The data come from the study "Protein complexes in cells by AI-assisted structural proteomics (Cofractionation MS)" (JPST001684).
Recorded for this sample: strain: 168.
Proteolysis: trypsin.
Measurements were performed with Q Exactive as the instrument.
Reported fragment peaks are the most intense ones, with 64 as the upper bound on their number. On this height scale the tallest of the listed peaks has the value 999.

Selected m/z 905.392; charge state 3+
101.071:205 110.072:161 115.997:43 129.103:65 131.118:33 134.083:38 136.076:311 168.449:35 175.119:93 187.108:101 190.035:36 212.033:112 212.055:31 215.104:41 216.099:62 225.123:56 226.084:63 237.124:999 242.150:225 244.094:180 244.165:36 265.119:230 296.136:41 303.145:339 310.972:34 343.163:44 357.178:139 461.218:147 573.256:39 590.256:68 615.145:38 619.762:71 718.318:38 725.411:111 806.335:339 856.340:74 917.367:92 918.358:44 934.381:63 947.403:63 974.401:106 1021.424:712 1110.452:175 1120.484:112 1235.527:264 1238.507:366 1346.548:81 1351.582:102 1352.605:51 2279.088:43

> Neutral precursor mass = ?
Mass (neutral) 2713.154 Da, computed as (m/z − 1.00728) × 3.

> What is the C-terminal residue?
The residue is phenylalanine (F).

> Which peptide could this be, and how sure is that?
TYGTGTHNDYQLQDVSQSEEGTHF
How sure: near certain, 99%
Competing matches: none

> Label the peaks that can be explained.
101.071 [immonium Q], 110.072 [immonium H], 136.076 [immonium Y], 187.108 [int. VS], 215.104 [int. DV], 216.099 [int. SQ], 237.124 [a(2)], 242.150 [int. QL], 244.094 [int. QD], 265.119 [b(2)], 296.136 [int. GTH], 303.145 [y(2)], 343.163 [int. QDV], 357.178 [int. LQD], 461.218 [y(4)], 590.256 [y(5)], 619.762 [b(11)++], 718.318 [b(7)], 806.335 [y(7)], 917.367 [y(8)-NH3], 934.381 [y(8)], 947.403 [b(9)], 1021.424 [y(9)], 1110.452 [b(10)], 1120.484 [y(10)], 1235.527 [y(11)], 1238.507 [b(11)], 1346.548 [y(12)-NH3], 1351.582 [b(12)]

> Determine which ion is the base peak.
The signal at m/z 237.124 corresponds to a(2), namely the first 2 residues (TY), charge 1+, minus CO.